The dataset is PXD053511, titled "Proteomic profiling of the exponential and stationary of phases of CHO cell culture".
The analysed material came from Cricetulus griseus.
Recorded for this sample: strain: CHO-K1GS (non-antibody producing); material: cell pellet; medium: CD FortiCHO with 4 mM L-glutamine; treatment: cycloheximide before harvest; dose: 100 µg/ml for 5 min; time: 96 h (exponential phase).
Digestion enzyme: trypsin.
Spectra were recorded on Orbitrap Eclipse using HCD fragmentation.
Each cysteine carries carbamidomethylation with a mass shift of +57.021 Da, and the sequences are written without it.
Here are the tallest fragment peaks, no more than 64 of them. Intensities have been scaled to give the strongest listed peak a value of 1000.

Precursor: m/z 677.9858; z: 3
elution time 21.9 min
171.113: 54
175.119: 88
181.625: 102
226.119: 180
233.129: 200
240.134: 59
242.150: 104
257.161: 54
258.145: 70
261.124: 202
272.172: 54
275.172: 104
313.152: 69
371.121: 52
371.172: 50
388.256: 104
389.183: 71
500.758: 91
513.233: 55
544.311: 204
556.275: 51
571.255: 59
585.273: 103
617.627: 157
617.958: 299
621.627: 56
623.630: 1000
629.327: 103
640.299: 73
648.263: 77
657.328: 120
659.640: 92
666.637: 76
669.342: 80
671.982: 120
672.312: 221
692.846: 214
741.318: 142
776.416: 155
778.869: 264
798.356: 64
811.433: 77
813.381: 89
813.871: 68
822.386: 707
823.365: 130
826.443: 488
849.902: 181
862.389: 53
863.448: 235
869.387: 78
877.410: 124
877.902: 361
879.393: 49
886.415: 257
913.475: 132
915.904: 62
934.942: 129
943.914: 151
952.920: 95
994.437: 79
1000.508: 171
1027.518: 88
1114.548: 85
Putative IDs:
1. YPQSGDAGQQHSSTAELQK (99%)
PTMs: none
Elemental formula: C84H130N26O33
Share of listed intensity explained: 61%
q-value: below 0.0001
Source protein: Multidrug resistance-associated protein 1 (Abcc1, A0A9J7J7Q8)
Taxon: Cricetulus griseus
Fragment assignments: y18^3 at 623.630, y16^2 at 822.386, y17-17^2 at 877.902, y15^2 at 778.869, y17^2 at 886.415, y8 at 863.448, prec-17^3 at 672.312, y13^2 at 692.846, b2 at 261.124, a2 at 233.129, internal-PQ at 226.119, y9 at 1000.508, y7 at 776.416, y18^2 at 934.942, y17-18^2 at 877.410, prec-18^3 at 671.982, y12^2 at 657.328, y2 at 275.172, y3 at 388.256, internal-LQ at 242.150, y9^2 at 500.758, y16-18^2 at 813.381, b6 at 648.263, b3 at 389.183, y2-17 at 258.145, internal-PQS at 313.152, y16-17^2 at 813.871, y2-18 at 257.161, y10-17^2 at 556.275, b3-18 at 371.172, b17^2 at 879.393